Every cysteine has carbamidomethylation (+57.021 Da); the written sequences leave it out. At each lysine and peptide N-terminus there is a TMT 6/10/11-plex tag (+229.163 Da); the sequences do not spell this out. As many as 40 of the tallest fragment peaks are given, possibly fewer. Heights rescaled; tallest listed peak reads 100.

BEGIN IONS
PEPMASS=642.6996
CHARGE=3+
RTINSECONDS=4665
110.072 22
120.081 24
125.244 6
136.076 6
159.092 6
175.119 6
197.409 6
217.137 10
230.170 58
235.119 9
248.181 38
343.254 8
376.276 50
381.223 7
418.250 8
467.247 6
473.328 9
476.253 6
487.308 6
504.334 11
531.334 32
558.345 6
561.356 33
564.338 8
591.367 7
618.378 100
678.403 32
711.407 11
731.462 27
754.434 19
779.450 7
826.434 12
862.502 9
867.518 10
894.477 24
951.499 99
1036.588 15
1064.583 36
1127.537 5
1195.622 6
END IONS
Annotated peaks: 376.276 (y1 +K) | 504.334 (y2 +Q) | 561.356 (y3 +G) | 618.378 (y4 +G) | 731.462 (y5 +L) | 862.502 (y6 +M) | 418.250 (b2 +ST) | 531.334 (b3 +L) | 678.403 (b4 +F) | 779.450 (b5 +T) | 894.477 (b6 +D) | 951.499 (b7 +G) | 1064.583 (b8 +L) | 1195.622 (b9 +M) | 487.308 (y2-NH3) | 1036.588 (a8) | 120.081 (imm(F)) | 230.170 (cleaved tag)
Top candidate: STLFTDGLMLGGQK
Estimated confidence: 99%
Modified residues: only the fixed ones
Formula: C80[13C]8H146N18[15N]2O25S
Explained intensity: 72%
Bonds covered: 12 of 13
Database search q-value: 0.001
Precursor neutral mass: 1925.077 Da

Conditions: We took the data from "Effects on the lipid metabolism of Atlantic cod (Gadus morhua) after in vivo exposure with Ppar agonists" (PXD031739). Species of origin: Gadus morhua. Sample details: material: liver. Proteins were proteolysed with trypsin. Instrument: Q Exactive (fragmentation by HCD).